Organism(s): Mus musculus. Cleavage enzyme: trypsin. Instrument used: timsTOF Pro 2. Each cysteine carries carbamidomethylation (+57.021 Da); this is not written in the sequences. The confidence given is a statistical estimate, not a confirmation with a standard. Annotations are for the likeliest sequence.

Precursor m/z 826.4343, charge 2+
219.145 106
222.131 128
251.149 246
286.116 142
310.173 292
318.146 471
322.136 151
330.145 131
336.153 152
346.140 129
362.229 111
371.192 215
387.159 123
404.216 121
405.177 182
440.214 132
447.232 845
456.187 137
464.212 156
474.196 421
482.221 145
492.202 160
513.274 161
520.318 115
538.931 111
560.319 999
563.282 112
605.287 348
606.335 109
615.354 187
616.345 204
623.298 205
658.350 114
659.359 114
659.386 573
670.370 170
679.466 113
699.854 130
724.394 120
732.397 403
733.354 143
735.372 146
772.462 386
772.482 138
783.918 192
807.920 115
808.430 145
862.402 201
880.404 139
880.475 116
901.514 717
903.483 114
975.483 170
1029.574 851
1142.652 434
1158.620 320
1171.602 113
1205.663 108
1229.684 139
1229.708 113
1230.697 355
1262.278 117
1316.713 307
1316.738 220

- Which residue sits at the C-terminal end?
  Lysine, symbol K.

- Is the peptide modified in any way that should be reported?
  No.

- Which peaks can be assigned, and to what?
  y2 310.173; y3 447.232; y4 560.319; y5 659.386; y6 772.462; y7 901.514; y8 1029.574; y9 1142.652; y10 1229.684; y10^2+ 615.354; y11 1316.713; y12^2+ 732.397; b3 336.153; b6 623.298; b8 880.404; b11 1205.663; y10-18^2+ 606.335; b3-18 318.146; b4-18 405.177; b5-18 492.202; b6-18 605.287; b7-18 733.354; b8-18 862.402; b9-18 975.483; int(LH) 251.149; int(LQE) 371.192

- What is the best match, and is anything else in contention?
  STFSSLQELVLHYK
ID confidence: high

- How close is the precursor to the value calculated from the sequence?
  -4.6 ppm, based on a calculated m/z of 826.4381.

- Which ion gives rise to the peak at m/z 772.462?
  The peak at m/z 772.462 is y6: the last 6 residues (LVLHYK), charge 1+.